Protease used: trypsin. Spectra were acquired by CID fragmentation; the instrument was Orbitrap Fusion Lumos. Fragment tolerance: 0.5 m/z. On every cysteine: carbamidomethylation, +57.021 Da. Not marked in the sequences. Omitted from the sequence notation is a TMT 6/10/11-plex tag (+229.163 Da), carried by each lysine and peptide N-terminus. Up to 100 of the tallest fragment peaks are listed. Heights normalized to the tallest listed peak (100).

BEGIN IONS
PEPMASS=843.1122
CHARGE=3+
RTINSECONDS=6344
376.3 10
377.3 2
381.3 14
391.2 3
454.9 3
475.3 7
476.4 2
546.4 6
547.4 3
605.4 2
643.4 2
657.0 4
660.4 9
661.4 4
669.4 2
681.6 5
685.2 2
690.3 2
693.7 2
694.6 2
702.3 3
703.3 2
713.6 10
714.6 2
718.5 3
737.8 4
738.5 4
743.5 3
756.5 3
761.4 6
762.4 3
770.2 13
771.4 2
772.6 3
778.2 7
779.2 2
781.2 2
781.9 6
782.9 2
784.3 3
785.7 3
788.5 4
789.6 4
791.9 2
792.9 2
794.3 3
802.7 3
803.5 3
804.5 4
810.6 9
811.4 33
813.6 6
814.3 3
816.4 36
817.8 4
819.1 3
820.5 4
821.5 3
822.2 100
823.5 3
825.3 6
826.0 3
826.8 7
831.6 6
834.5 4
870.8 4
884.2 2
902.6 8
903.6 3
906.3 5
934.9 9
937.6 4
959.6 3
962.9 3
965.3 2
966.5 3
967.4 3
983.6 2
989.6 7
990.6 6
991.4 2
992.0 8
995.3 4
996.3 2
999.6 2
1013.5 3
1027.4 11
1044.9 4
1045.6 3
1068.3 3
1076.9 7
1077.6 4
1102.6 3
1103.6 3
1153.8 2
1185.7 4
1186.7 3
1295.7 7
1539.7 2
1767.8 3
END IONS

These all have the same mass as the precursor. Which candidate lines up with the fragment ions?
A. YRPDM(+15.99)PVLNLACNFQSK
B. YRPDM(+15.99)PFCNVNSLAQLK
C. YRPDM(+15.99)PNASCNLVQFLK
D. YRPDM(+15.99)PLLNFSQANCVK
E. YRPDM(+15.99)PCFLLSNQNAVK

E, YRPDM(+15.99)PCFLLSNQNAVK.

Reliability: 99%
Peaks accounted for: [(376.3, "y1"), (475.3, "y2"), (546.4, "y3"), (660.4, "y4"), (788.5, "y5"), (902.6, "y6"), (989.6, "y7"), (1102.6, "y8"), (810.6, "y12 2+"), (761.4, "b4"), (381.3, "b4 2+"), (713.6, "b9 2+"), (770.2, "b10 2+"), (813.6, "b11 2+"), (934.9, "b13 2+"), (1027.4, "b15 2+"), (643.4, "y4-NH3"), (743.5, "b4-H2O"), (377.3, "y1 isotope"), (476.4, "y2 isotope"), (547.4, "y3 isotope"), (661.4, "y4 isotope"), (762.4, "b4 isotope"), (903.6, "y6 isotope"), (990.6, "y7 isotope")]